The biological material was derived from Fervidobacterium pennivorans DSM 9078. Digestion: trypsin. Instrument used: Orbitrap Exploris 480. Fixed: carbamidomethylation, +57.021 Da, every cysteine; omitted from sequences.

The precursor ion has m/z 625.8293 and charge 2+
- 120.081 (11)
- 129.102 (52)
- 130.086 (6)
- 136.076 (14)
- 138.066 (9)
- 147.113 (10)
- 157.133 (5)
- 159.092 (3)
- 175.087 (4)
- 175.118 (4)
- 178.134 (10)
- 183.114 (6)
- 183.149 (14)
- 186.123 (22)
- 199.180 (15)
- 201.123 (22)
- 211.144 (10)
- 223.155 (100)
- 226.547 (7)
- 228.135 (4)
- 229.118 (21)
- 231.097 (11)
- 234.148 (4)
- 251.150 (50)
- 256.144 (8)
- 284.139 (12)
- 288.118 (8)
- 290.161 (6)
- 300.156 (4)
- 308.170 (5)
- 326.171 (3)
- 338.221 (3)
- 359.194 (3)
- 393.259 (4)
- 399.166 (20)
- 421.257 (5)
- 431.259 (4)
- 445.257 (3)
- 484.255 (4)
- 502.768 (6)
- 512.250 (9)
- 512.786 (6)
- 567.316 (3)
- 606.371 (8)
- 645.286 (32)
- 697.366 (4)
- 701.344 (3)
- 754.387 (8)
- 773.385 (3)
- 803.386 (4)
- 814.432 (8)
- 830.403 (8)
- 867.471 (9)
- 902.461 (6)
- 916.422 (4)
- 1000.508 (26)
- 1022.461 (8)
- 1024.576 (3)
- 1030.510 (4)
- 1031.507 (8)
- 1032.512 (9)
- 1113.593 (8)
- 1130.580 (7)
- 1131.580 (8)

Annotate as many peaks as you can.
{"159.092": "imm(W)", "186.123": "int. GK", "223.155": "a2", "228.135": "int. GIG", "229.118": "y2-H2O", "251.150": "b2", "256.144": "int. PW-CO", "284.139": "int. PW", "290.161": "b3-H2O", "308.170": "b3", "393.259": "a4", "399.166": "int. PWD", "421.257": "b4", "445.257": "b8(2+)", "502.768": "b9(2+)", "512.250": "int. PWDL", "606.371": "b6", "645.286": "y5", "773.385": "y6", "830.403": "y7", "1000.508": "y9", "1113.593": "y10"}

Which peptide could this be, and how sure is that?
HIGIGKPWDLD
Match confidence: firm, 99%

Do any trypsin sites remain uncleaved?
Zero missed sites.